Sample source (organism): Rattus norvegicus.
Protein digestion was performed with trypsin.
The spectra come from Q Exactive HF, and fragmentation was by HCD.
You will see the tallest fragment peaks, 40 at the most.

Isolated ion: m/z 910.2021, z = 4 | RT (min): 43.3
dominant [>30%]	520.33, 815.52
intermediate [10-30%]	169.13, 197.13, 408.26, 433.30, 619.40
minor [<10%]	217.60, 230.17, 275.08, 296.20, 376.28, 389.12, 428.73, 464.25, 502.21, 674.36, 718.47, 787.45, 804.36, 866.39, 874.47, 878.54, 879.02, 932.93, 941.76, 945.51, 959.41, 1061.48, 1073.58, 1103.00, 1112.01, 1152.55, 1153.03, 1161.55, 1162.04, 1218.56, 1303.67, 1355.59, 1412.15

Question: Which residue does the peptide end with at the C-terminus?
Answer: Lysine [K].

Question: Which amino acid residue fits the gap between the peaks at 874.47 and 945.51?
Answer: Observed difference: 71.04. Matching residue: alanine (A). Residue mass: 71.04.

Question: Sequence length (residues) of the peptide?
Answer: 28 residues long.

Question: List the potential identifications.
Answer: [TMT6plex]-LESDISAQTEYC[Carbamidomethyl]HTPC[Carbamidomethyl]TVNC[Carbamidomethyl]NIPVVSGK[TMT6plex] (prob. 99%)

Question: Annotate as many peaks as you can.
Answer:
y1 376.28
y2 433.30
y3 520.33
y4 619.40
y5 718.47
y6 815.52
y6++ 408.26
b4 674.36
b5 787.45
b6 874.47
b7 945.51
b8 1073.58
b10 1303.67
b14++ 932.93
b16++ 1061.48
b17++ 1112.01
b18++ 1161.55
b19++ 1218.56
b21++ 1355.59
b22++ 1412.15
b17-H2O++ 1103.00
b18-H2O++ 1152.55
b18-NH3++ 1153.03
internal PV-CO 169.13
internal PV 197.13
internal NC[Carbamidomethyl] 275.08
internal PVV 296.20
internal NC[Carbamidomethyl]N 389.12
internal NC[Carbamidomethyl]NI 502.21
tag ion 230.17

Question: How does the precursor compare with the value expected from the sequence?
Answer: Against the calculated m/z of 910.1980, the error is +4.5 ppm.